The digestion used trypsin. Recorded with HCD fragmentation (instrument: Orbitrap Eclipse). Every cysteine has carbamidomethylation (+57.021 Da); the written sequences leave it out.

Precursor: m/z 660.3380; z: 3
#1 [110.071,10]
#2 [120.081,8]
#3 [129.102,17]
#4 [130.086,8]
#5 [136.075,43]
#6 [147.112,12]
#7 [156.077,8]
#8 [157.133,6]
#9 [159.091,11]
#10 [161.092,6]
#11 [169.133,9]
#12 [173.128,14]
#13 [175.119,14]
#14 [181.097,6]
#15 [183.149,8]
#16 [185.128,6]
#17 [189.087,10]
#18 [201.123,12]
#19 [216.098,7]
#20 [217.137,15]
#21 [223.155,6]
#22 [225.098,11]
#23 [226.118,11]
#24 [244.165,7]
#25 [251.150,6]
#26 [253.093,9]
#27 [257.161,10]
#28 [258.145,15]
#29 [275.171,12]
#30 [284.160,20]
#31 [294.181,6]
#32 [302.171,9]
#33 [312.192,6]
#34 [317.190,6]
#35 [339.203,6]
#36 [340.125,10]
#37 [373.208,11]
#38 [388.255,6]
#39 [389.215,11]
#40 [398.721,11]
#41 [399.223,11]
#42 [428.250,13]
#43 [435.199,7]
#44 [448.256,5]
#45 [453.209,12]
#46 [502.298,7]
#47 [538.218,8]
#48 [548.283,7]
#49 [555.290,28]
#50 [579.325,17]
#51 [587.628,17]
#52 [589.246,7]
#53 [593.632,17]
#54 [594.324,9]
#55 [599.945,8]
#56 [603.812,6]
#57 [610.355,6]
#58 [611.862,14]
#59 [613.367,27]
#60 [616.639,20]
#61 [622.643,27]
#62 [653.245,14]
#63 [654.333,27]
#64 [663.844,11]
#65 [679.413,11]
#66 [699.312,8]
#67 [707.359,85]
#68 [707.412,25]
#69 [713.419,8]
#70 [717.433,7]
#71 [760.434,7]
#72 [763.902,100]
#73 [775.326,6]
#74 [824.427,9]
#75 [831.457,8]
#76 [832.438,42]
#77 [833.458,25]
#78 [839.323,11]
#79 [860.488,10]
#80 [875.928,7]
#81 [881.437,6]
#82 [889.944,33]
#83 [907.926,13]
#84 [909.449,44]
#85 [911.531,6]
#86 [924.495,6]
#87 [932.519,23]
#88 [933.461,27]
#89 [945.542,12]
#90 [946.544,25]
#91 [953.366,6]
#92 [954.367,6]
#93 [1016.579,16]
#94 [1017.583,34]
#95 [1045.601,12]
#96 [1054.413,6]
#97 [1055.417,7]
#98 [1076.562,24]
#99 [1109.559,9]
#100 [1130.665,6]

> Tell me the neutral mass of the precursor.
Applying (m/z − 1.00728) × 3 yields 1977.992 Da.

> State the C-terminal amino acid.
Arginine [R].

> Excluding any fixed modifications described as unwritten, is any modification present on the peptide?
Yes. What should be reported: deamidation on N3.

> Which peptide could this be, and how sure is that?
LSN[+0.9840]HISSLFREDQIYR
Conf.: 99%
Could also be: nothing close

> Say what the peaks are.
175.119 (y1); 579.325 (y4); 663.844 (y10²⁺); 707.359 (y11²⁺); 763.902 (y12²⁺); 832.438 (y13²⁺); 555.290 (y13³⁺); 889.944 (y14²⁺); 593.632 (y14³⁺); 933.461 (y15²⁺); 622.643 (y15³⁺); 201.123 (b2); 453.209 (b4); 881.437 (y14-NH3²⁺); 435.199 (b4-H2O); 548.283 (b5-H2O); 173.128 (a2); 654.333 (precursor-H2O³⁺); 340.125 (internal SN[+0.9840]H); 110.071 (imm H); 120.081 (imm F); 136.075 (imm Y)